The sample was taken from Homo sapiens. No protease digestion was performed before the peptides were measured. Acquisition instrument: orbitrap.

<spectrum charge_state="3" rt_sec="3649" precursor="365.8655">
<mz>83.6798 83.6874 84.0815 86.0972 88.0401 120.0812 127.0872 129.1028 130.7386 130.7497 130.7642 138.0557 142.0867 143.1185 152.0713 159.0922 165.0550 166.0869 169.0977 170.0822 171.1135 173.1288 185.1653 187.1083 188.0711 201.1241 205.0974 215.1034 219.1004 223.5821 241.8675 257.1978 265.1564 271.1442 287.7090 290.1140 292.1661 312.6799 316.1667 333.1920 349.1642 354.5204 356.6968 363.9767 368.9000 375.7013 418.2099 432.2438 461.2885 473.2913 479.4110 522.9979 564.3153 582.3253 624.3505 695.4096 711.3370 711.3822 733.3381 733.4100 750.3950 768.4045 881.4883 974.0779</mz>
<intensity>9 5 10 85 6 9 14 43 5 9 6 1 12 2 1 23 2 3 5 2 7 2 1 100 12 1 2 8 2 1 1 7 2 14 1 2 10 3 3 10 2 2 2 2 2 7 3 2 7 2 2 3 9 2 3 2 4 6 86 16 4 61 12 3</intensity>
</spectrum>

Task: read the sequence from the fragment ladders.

Taking the precursor at m/z 365.8655 with its charge of 3+, we get a neutral mass of 1094.575 Da.

For the y series, read from the C-terminus and start from water plus a proton (19.018):
y1 205.0974: +186.0796 = W
y2 333.1920: +128.0946 = K
y3 461.2885: +128.0965 = K
y4 624.3505: +163.0620 = Y
y5 711.3822: +87.0317 = S
y6 768.4045: +57.0223 = G
y7 881.4883: +113.0838 = L/I
What remains between the final y ion and the whole peptide (MH+)? 214.09 = perhaps D + V (order unknown)

Sequence with mass gaps: <214.09>LGSYKKW. I and L are not distinguished.

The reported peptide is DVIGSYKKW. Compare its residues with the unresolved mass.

DV weighs 214.095, for the gap of 214.09.
The peptide's calculated mass is 1094.576 Da.

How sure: 99%
Annotation: 84.0815 (immonium K-NH3) | 86.0972 (immonium L/I) | 88.0401 (a1) | 143.1185 (internal IG-CO) | 159.0922 (immonium W) | 171.1135 (internal IG) | 187.1083 (a2) | 205.0974 (y1) | 215.1034 (b2) | 257.1978 (internal KK) | 292.1661 (internal YK) | 312.6799 (y4²⁺) | 316.1667 (y2-NH3) | 333.1920 (y2) | 375.7013 (y6-H2O²⁺) | 432.2438 (y7-H2O²⁺) | 461.2885 (y3) | 624.3505 (y4) | 711.3822 (y5) | 750.3950 (y6-H2O) | 768.4045 (y6) | 881.4883 (y7)